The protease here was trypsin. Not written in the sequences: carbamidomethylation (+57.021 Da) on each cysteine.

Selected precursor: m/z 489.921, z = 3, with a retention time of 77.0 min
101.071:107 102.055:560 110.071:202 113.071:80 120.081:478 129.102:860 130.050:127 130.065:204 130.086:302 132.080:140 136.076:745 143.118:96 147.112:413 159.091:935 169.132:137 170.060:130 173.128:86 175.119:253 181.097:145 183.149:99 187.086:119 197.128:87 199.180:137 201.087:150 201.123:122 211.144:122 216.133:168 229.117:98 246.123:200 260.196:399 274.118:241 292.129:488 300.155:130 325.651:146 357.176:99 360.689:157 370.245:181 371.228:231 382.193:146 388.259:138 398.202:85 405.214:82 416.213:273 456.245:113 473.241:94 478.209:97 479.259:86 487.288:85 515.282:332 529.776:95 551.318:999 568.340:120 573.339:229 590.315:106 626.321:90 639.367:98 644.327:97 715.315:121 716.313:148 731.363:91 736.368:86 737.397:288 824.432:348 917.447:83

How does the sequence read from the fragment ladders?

The precursor ion at m/z 489.921 carries charge 3+, so its neutral mass is 1466.741 Da.

Reading from the C-terminal end, the y series starts at water plus a proton (19.018):
y1 147.112: +128.094 = K
y2 260.196: +113.084 = L/I
y3 388.259: +128.063 = Q
y4 551.318: +163.059 = Y
y5 737.397: +186.079 = W
y6 824.432: +87.035 = S
Step from the final y ion to the whole peptide (MH+): 643.32 = a gap that this step does not resolve

b-ion ladder, read starting at the N-terminus, from a single proton (1.007):
b2 216.133: +215.126 = a mass that would fit K + S
b4 416.213: +200.080 = a mass that would fit A + E
b5 515.282: +99.069 = V
b6 644.327: +129.045 = E
b7 731.363: +87.036 = S
b8 917.447: +186.084 = W

Together the steps give (215.126 Da)(200.080 Da)VESWYQLK, with each open stretch written as its mass. L is written for L/I.

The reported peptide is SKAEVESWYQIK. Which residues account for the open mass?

215.126: SK, 215.127 by calculation
200.080: AE, 200.080 by calculation
Whole peptide: calculated 1466.741 Da, measured 1466.741.

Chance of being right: 0.99
What each peak is: 551.318 -> y_4; 159.091 -> immonium W; 129.102 -> y_1-H2O; 136.076 -> immonium Y; 102.055 -> immonium E; 292.129 -> internal YQ; 147.112 -> y_1; 260.196 -> y_2; 824.432 -> y_6; 515.282 -> b_5; 130.086 -> y_1-NH3; 737.397 -> y_5; 416.213 -> b_4; 274.118 -> internal SW; 371.228 -> y_3-NH3; 246.123 -> internal SW-CO; 370.245 -> y_3-H2O; 216.133 -> b_2; 360.689 -> y_5-NH3++; 201.087 -> internal AE; 388.259 -> y_3; 300.155 -> internal AEV; 201.123 -> internal EV-CO; 101.071 -> immonium Q; 357.176 -> b_7-H2O++; 229.117 -> internal EV; 644.327 -> b_6; 478.209 -> internal WYQ; 731.363 -> b_7; 626.321 -> b_6-H2O; 398.202 -> b_4-H2O; 487.288 -> a_5; 917.447 -> b_8; 405.214 -> internal YQI